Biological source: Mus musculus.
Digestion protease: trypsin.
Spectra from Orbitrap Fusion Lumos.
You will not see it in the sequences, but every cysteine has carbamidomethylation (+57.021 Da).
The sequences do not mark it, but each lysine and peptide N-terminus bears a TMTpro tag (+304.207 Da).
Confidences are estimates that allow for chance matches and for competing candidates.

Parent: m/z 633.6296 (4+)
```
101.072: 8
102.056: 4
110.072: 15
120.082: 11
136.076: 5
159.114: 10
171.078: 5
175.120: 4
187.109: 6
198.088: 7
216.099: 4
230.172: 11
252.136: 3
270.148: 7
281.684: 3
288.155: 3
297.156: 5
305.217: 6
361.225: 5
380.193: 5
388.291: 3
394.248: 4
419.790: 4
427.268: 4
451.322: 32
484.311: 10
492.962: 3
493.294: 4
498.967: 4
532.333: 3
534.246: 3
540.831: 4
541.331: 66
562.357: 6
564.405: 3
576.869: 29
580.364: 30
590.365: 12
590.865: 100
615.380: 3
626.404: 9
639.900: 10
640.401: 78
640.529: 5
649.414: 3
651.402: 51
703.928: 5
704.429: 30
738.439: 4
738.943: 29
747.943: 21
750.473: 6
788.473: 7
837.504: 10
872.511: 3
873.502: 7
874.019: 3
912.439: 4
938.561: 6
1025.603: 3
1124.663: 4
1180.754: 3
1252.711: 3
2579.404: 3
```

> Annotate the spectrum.
451.32 y_1 +K | 580.36 y_2 +E | 651.40 y_3 +A | 750.47 y_4 +V | 837.50 y_5 +S | 938.56 y_6 +T | 1124.66 y_8 +SV | 1252.71 y_9 +Q | 419.79 b_2^2 +TK | 484.31 b_3^2 +E | 541.33 b_4^2 +N | 590.87 b_5^2 +V | 640.40 b_6^2 +V | 704.43 b_7^2 +Q | 747.94 b_8^2 +S | 562.36 y_2-18 | 281.68 y_2-18^2 | 738.94 b_8-18^2 | 788.47 b_9-18^2 | 159.11 int SV-28 | 187.11 int SV | 198.09 int QS-18 | 216.10 int QS | 270.15 int SVT-18 | 288.16 int SVT | 101.07 Imm-Q | 102.06 Imm-E | 305.22 whole tag

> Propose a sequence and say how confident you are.
TKENVVQSVTSVAEK
Match confidence: confident
Lower-ranked matches: none found